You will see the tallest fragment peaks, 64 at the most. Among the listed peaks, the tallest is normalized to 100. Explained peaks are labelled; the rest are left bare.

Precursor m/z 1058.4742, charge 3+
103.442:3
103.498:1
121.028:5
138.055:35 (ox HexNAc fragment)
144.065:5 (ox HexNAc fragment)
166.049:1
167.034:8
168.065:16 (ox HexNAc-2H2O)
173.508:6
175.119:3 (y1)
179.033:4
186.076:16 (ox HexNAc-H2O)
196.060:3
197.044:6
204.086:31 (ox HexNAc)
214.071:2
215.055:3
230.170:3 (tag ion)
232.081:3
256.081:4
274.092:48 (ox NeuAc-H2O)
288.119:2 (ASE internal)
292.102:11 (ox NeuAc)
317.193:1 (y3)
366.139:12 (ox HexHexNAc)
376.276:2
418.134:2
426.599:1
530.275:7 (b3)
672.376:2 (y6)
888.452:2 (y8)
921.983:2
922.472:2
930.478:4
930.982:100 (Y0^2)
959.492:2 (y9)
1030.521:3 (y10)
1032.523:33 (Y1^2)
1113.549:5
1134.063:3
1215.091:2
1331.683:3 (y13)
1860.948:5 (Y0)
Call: [+229.1629]-GQDSTIAASEQQVAAR, carrying O-linked sugar of composition HexNAc2Hex2NeuAc2 (+1312.455 Da) at an undetermined site
ID confidence: 90%
Alternative assignments: nothing close
Measured neutral mass: 3172.401 Da

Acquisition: Sample: Homo sapiens. Proteins were cut into peptides with trypsin. Spectra from LTQ Orbitrap, fragmentation method HCD.